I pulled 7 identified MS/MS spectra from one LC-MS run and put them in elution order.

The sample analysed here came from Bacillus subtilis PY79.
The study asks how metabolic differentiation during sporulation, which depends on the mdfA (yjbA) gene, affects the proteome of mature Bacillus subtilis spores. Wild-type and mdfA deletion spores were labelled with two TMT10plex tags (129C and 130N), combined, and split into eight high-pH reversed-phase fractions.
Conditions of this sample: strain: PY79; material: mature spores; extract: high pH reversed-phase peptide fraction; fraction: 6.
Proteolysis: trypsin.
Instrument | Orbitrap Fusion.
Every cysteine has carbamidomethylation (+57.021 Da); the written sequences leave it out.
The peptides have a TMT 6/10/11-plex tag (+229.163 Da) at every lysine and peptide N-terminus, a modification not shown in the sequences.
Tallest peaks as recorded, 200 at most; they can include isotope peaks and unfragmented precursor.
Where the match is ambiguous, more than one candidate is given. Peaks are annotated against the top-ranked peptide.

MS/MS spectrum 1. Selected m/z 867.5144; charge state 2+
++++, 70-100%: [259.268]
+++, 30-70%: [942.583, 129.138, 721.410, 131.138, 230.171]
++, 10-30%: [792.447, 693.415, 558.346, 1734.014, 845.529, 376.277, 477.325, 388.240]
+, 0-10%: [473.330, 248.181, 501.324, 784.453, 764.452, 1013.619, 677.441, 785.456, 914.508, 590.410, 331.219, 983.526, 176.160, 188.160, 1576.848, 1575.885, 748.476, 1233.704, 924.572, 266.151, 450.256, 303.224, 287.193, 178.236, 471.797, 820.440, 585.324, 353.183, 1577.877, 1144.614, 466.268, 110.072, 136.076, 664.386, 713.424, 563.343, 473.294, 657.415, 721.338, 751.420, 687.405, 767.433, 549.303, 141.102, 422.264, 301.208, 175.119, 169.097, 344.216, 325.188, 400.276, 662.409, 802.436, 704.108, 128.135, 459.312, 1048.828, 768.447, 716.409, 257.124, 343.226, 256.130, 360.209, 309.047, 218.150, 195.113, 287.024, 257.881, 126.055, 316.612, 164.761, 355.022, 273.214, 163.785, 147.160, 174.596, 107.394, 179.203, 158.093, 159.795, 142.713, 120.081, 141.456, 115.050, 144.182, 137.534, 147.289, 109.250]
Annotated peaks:
* 376.277 = y1
* 477.325 = y2
* 590.410 = y3
* 677.441 = y4
* 748.476 = y5
* 845.529 = y6
* 942.583 = y7
* 471.797 = y7^2
* 1013.619 = y8
* 1233.704 = y10
* 331.219 = b1
* 388.240 = b2
* 501.324 = b3
* 558.346 = b4
* 721.410 = b5
* 792.447 = b6
* 1144.614 = b10
* 459.312 = y2-H2O
* 924.572 = y7-H2O
* 303.224 = a1
* 473.330 = a3
* 693.415 = a5
* 764.452 = a6
* 1734.014 = p
* 141.102 = int. AP-CO
* 169.097 = int. AP
* 195.113 = int. PP
* 256.130 = int. PAS
* 266.151 = int. APP
* 353.183 = int. PPAS
* 466.268 = int. PPASL
* 136.076 = Imm-Y
* 230.171 = tag ion
* 128.135 = reporter ion
* 129.138 = reporter ion
* 131.138 = reporter ion
Interpretation: TGLGYAPPASLTK
ID confidence: high

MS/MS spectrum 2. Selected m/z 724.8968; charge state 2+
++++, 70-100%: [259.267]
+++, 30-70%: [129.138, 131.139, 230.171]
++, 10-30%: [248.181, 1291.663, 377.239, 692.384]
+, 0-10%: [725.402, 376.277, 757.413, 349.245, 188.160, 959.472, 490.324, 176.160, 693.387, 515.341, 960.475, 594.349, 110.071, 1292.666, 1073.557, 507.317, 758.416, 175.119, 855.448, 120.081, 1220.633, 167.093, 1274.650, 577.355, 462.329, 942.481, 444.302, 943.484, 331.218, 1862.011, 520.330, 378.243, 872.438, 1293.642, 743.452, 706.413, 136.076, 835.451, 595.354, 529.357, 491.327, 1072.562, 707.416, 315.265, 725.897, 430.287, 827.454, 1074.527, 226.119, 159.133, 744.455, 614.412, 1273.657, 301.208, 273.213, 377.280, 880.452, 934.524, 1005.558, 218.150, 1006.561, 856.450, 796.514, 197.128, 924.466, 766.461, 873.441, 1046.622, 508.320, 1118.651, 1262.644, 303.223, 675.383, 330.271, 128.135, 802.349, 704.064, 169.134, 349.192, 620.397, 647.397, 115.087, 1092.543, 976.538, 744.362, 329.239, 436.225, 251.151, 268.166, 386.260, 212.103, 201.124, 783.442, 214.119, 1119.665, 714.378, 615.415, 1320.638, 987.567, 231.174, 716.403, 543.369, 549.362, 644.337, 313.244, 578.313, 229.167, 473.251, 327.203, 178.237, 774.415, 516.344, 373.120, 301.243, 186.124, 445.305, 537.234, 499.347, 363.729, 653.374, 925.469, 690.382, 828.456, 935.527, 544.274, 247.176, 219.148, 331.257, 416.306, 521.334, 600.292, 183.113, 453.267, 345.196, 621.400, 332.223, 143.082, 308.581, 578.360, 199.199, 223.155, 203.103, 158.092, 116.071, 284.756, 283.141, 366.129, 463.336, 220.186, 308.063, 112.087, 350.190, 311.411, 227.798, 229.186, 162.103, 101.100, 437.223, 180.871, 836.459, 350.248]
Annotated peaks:
* 376.277 = y1
* 507.317 = y2
* 594.349 = y3
* 757.413 = y4
* 872.438 = y5
* 959.472 = y6
* 1072.562 = y7
* 377.239 = b1
* 490.324 = b2
* 577.355 = b3
* 692.384 = b4
* 855.448 = b5
* 942.481 = b6
* 924.466 = b6-H2O
* 349.245 = a1
* 462.329 = a2
* 549.362 = a3
* 827.454 = a5
* 366.129 = int. SDY
* 120.081 = Imm-F
* 136.076 = Imm-Y
* 230.171 = tag ion
* 128.135 = reporter ion
* 129.138 = reporter ion
* 131.139 = reporter ion
* 231.174 = tag ion isotope
* 350.248 = a1 isotope
* 377.280 = y1 isotope
* 378.243 = b1 isotope
* 463.336 = a2 isotope
* 491.327 = b2 isotope
* 508.320 = y2 isotope
* 578.360 = b3 isotope
* 595.354 = y3 isotope
* 693.387 = b4 isotope
* 758.416 = y4 isotope
* 828.456 = a5 isotope
* 856.450 = b5 isotope
* 873.441 = y5 isotope
* 925.469 = b6-H2O isotope
* 943.484 = b6 isotope
* 960.475 = y6 isotope
Interpretation: FISDYSMK
ID confidence: high
Likely interfering peptide: TLAVEWGSK/2 at m/z 724.93, with b2 444.302, b3 515.341, y3 520.330, b4 614.412, y4 706.413, b5 743.452, y5 835.451, y6 934.524, y7 1005.558, y8 1118.651

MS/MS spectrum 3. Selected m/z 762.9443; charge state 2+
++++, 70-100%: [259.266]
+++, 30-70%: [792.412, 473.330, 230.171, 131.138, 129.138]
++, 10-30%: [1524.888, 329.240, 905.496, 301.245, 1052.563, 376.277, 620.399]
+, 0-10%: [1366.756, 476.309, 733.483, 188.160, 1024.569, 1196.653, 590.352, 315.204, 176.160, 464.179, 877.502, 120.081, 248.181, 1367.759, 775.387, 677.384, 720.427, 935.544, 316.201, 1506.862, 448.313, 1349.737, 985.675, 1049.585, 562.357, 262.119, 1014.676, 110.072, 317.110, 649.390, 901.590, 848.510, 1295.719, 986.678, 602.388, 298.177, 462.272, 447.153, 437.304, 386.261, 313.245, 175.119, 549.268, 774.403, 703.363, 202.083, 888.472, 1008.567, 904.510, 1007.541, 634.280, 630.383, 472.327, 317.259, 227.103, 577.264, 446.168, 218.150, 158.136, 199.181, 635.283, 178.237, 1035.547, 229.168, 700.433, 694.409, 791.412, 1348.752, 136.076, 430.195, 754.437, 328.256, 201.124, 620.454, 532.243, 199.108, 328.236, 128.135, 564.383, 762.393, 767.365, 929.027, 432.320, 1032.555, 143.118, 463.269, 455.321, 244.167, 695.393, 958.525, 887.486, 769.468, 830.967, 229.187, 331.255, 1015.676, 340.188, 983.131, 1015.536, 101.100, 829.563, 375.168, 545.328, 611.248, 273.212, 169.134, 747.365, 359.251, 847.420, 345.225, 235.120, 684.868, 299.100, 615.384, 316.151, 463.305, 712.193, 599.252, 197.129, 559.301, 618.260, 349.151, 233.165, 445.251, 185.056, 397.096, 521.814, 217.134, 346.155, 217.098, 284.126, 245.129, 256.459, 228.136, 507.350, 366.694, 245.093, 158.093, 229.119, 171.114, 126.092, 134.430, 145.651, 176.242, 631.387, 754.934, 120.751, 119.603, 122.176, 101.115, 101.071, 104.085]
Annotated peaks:
* 376.277 = y1
* 473.330 = y2
* 620.399 = y3
* 733.483 = y4
* 848.510 = y5
* 935.544 = y6
* 1049.585 = y7
* 1196.653 = y8
* 329.240 = b1
* 476.309 = b2
* 590.352 = b3
* 677.384 = b4
* 792.412 = b5
* 905.496 = b6
* 1052.563 = b7
* 359.251 = y1-NH3
* 455.321 = y2-H2O
* 602.388 = y3-H2O
* 1032.555 = y7-NH3
* 774.403 = b5-H2O
* 775.387 = b5-NH3
* 887.486 = b6-H2O
* 888.472 = b6-NH3
* 1035.547 = b7-NH3
* 301.245 = a1
* 448.313 = a2
* 562.357 = a3
* 649.390 = a4
* 877.502 = a6
* 1024.569 = a7
* 754.437 = p-NH3^2
* 1524.888 = p
* 201.124 = int. DI-CO
* 202.083 = int. NS
* 217.134 = int. FP-CO
* 229.119 = int. DI
* 245.129 = int. FP
* 262.119 = int. FN
* 299.100 = int. NSD-H2O
* 316.151 = int. SDI
* 317.110 = int. NSD
* 349.151 = int. FNS
* 430.195 = int. NSDI
* 464.179 = int. FNSD
* 120.081 = Imm-F
* 230.171 = tag ion
* 128.135 = reporter ion
* 129.138 = reporter ion
* 131.138 = reporter ion
* 754.934 = p-NH3^2 isotope
Interpretation: VFNSDIFPK
ID confidence: high

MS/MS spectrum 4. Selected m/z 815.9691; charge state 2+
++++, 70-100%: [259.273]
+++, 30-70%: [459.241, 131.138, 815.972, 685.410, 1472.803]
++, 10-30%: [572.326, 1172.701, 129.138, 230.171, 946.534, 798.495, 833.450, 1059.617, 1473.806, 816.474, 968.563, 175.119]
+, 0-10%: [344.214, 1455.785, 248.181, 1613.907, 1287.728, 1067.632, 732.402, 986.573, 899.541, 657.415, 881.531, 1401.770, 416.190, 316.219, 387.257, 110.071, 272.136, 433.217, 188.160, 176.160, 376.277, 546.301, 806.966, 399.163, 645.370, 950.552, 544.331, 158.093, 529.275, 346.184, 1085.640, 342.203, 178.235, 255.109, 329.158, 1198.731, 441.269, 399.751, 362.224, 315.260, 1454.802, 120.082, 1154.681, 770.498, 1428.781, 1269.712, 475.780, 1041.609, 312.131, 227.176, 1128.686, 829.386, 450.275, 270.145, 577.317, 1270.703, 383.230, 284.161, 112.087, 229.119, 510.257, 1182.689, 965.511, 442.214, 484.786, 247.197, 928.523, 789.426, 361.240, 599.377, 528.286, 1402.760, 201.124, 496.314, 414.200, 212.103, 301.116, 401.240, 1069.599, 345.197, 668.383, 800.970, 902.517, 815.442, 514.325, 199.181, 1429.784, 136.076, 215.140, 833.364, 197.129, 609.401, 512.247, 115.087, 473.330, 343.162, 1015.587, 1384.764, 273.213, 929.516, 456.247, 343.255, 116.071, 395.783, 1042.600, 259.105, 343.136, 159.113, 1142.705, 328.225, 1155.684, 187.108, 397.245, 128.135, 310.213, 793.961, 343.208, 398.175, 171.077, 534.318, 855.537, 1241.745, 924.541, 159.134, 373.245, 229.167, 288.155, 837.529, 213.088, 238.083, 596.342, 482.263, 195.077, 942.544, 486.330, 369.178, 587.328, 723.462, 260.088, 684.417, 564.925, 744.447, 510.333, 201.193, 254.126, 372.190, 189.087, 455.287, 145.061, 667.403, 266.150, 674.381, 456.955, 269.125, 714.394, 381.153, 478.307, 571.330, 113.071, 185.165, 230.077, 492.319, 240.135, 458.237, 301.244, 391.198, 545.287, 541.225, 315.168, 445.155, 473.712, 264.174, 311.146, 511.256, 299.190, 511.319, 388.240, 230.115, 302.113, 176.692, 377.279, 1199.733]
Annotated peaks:
* 175.119 = y1
* 346.184 = y3
* 433.217 = y4
* 546.301 = y5
* 645.370 = y6
* 732.402 = y7
* 833.450 = y8
* 946.534 = y9
* 1059.617 = y10
* 1172.701 = y11
* 1287.728 = y12
* 344.214 = b1
* 459.241 = b2
* 572.326 = b3
* 685.410 = b4
* 798.495 = b5
* 899.541 = b6
* 986.573 = b7
* 1085.640 = b8
* 1198.731 = b9
* 158.093 = y1-NH3
* 272.136 = y2-NH3
* 329.158 = y3-NH3
* 416.190 = y4-NH3
* 528.286 = y5-H2O
* 529.275 = y5-NH3
* 714.394 = y7-H2O
* 928.523 = y9-H2O
* 1041.609 = y10-H2O
* 1042.600 = y10-NH3
* 1269.712 = y12-H2O
* 442.214 = b2-NH3
* 667.403 = b4-H2O
* 668.383 = b4-NH3
* 881.531 = b6-H2O
* 968.563 = b7-H2O
* 1067.632 = b8-H2O
* 316.219 = a1
* 544.331 = a3
* 657.415 = a4
* 770.498 = a5
* 806.966 = p-H2O^2
* 815.972 = p^2
* 145.061 = int. SG
* 159.113 = int. SV-CO
* 171.077 = int. TS-H2O
* 187.108 = int. SV
* 189.087 = int. TS
* 197.129 = int. IT-H2O
* 199.181 = int. LL-CO
* 201.124 = int. LS
* 215.140 = int. IT
* 227.176 = int. LL
* 229.119 = int. DL
* 259.105 = int. SGN
* 270.145 = int. TSV-H2O
* 288.155 = int. TSV
* 310.213 = int. LIT-H2O
* 328.225 = int. LIT
* 342.203 = int. DLL
* 372.190 = int. LSGN
* 401.240 = int. ITSV
* 455.287 = int. DLLI
* 112.087 = Imm-R-NH3
* 230.171 = tag ion
* 128.135 = reporter ion
* 129.138 = reporter ion
* 131.138 = reporter ion
* 343.208 = int. DLL isotope
* 816.474 = p^2 isotope
* 1199.733 = b9 isotope
Interpretation: NDLLITSVLSGNR
ID confidence: high

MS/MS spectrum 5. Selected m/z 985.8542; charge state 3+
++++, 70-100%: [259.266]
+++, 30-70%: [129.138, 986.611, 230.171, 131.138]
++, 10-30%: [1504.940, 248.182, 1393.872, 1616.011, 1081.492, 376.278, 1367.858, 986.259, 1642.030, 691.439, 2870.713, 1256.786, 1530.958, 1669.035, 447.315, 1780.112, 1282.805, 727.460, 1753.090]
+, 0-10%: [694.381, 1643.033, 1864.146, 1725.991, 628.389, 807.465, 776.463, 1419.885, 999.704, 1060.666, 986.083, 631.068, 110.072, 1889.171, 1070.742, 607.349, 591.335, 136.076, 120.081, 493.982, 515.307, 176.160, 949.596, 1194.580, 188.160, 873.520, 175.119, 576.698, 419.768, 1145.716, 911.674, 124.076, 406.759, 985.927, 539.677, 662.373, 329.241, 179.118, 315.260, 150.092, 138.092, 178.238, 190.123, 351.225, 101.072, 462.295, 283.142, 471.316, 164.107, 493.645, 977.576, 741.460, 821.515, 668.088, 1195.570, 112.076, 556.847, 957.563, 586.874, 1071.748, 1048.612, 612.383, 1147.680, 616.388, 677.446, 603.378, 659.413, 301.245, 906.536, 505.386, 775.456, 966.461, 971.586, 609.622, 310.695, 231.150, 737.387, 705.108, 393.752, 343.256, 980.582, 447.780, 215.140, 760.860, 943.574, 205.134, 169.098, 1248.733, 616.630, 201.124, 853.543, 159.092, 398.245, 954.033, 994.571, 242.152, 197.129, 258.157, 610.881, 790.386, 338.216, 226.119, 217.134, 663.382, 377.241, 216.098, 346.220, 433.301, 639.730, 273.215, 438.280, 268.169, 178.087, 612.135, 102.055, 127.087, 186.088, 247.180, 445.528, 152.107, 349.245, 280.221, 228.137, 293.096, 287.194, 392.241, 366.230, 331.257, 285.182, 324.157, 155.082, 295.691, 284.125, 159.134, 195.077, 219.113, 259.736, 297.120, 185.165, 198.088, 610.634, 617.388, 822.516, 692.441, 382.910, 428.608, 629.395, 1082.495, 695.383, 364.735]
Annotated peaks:
* 376.278 = y1
* 447.315 = y2
* 607.349 = y3
* 694.381 = y4
* 807.465 = y5
* 906.536 = y6
* 977.576 = y7
* 1048.612 = y8
* 1248.733 = y10
* 329.241 = b1
* 737.387 = b4
* 966.461 = b6
* 1081.492 = b7
* 1194.580 = b8
* 301.245 = a1
* 101.072 = Imm-Q
* 120.081 = Imm-F
* 230.171 = tag ion
* 129.138 = reporter ion
* 131.138 = reporter ion
* 695.383 = y4 isotope
* 1082.495 = b7 isotope
Interpretation: VCTFNDDIQGTGAVSLAAVLSCAK
ID confidence: fairly high

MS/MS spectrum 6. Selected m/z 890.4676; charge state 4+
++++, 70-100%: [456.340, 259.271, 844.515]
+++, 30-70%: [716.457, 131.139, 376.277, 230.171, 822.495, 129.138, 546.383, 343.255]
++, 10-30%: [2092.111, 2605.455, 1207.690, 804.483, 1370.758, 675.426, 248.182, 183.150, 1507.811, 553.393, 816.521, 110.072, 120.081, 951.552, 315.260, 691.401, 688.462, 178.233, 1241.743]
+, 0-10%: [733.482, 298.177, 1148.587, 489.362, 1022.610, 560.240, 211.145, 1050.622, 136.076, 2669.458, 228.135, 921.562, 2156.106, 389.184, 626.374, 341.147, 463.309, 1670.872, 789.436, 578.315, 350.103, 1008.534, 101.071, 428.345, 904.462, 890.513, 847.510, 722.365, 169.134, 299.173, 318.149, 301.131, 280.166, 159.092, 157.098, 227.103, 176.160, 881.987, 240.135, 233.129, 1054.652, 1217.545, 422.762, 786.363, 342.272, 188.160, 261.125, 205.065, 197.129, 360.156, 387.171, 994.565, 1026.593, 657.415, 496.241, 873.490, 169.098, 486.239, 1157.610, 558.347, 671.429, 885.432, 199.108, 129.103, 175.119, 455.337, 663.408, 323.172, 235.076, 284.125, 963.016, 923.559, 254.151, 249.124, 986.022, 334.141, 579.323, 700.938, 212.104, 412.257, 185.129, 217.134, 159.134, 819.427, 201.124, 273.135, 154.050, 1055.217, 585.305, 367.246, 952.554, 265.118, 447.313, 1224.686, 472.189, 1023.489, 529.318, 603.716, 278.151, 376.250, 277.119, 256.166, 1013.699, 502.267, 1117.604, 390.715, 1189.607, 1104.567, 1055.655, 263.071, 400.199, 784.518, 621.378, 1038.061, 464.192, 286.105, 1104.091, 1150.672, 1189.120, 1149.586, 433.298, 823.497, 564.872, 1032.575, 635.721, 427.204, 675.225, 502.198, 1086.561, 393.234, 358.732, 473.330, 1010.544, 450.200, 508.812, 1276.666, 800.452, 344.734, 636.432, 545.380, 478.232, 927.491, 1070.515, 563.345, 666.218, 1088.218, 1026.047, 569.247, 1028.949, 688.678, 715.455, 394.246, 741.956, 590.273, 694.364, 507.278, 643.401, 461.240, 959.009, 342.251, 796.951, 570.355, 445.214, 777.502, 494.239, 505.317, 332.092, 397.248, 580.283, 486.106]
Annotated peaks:
* 376.277 = y1
* 489.362 = y2
* 546.383 = y3
* 675.426 = y4
* 822.495 = y5
* 921.562 = y6
* 1022.610 = y7
* 1150.672 = y8
* 1207.690 = y9
* 1370.758 = y10
* 1507.811 = y11
* 1670.872 = y12
* 2156.106 = y17
* 343.255 = b1
* 456.340 = b2
* 553.393 = b3
* 716.457 = b4
* 844.515 = b5
* 1054.652 = b7
* 657.415 = y4-H2O
* 804.483 = y5-H2O
* 2092.111 = y17-CH4SO
* 923.559 = b6-H2O
* 315.260 = a1
* 428.345 = a2
* 688.462 = a4
* 816.521 = a5
* 169.098 = int. PA
* 183.150 = int. IP-CO
* 201.124 = int. LS
* 211.145 = int. IP
* 233.129 = int. PY-CO
* 235.076 = int. SM[Oxidation]
* 240.135 = int. PAA
* 249.124 = int. FE-CO
* 261.125 = int. PY
* 263.071 = int. M[Oxidation]D
* 273.135 = int. YH-CO
* 277.119 = int. FE
* 280.166 = int. PLS-H2O
* 284.125 = int. DPA
* 298.177 = int. PLS
* 301.131 = int. YH
* 318.149 = int. AM[Oxidation]V
* 332.092 = int. SM[Oxidation]D-H2O
* 334.141 = int. FEG
* 350.103 = int. SM[Oxidation]D
* 387.171 = int. PAAM[Oxidation]
* 389.184 = int. PYQ
* 400.199 = int. VYH
* 445.214 = int. PLSM[Oxidation]
* 450.200 = int. YGQT
* 464.192 = int. YHY
* 486.239 = int. PYQP
* 502.267 = int. IPYQ
* 560.240 = int. PLSM[Oxidation]D
* 101.071 = Imm-Q
* 110.072 = Imm-H
* 120.081 = Imm-F
* 136.076 = Imm-Y
* 230.171 = tag ion
* 129.138 = reporter ion
* 131.139 = reporter ion
* 823.497 = y5 isotope
* 1055.655 = b7 isotope
Interpretation: IIPYQPLSM[Oxidation]DPAAM[Oxidation]VYHYGQTVFEGLK
ID confidence: high

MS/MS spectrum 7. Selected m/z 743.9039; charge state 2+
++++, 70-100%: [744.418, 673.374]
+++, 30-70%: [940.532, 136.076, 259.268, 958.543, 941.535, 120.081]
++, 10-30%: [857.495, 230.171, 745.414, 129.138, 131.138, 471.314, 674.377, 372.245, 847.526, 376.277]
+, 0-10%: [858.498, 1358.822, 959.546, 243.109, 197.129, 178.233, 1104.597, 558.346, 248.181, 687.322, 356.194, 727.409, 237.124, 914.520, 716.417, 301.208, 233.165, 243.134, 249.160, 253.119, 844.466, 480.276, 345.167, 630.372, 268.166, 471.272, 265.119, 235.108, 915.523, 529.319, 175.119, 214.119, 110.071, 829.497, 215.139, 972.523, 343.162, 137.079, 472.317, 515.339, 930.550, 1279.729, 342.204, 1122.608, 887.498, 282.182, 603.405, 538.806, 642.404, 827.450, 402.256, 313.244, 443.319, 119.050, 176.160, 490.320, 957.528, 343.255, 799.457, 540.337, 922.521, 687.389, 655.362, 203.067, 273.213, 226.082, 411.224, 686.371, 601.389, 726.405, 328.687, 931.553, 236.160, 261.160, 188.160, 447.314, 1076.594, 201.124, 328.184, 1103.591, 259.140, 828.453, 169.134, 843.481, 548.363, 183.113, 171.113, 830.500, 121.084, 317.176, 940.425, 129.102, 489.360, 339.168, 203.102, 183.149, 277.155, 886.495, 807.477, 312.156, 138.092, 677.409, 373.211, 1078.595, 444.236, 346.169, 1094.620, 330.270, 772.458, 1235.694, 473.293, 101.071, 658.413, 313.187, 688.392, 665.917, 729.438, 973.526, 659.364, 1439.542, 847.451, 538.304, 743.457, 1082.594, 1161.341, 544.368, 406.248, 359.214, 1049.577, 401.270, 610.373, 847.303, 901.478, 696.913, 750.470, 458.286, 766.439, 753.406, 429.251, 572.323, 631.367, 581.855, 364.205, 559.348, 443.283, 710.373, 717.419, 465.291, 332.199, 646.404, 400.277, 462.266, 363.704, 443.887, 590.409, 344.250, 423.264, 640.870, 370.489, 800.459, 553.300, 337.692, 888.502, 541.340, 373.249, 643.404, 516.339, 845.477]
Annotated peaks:
* 253.119 = y2
* 301.208 = b1
* 372.245 = b2
* 471.314 = b3
* 558.346 = b4
* 673.374 = b5
* 857.495 = b7
* 958.543 = b8
* 235.108 = y2-H2O
* 540.337 = b4-H2O
* 655.362 = b5-H2O
* 726.405 = b6-H2O
* 940.532 = b8-H2O
* 1103.591 = b9-H2O
* 273.213 = a1
* 344.250 = a2
* 443.319 = a3
* 829.497 = a7
* 930.550 = a8
* 171.113 = int. AV
* 197.129 = int. LT-H2O
* 203.067 = int. SD
* 215.139 = int. LT
* 233.165 = int. LF-CO
* 237.124 = int. TY-CO
* 249.160 = int. YL-CO
* 261.160 = int. LF
* 265.119 = int. TY
* 277.155 = int. YL
* 120.081 = Imm-F
* 136.076 = Imm-Y
* 230.171 = tag ion
* 129.138 = reporter ion
* 131.138 = reporter ion
* 121.084 = Imm-F isotope
* 137.079 = Imm-Y isotope
* 373.249 = b2 isotope
* 472.317 = b3 isotope
* 541.340 = b4-H2O isotope
* 559.348 = b4 isotope
* 674.377 = b5 isotope
* 830.500 = a7 isotope
* 858.498 = b7 isotope
* 931.553 = a8 isotope
* 941.535 = b8-H2O isotope
* 959.546 = b8 isotope
Interpretation: AAVSDALTYLFS
ID confidence: high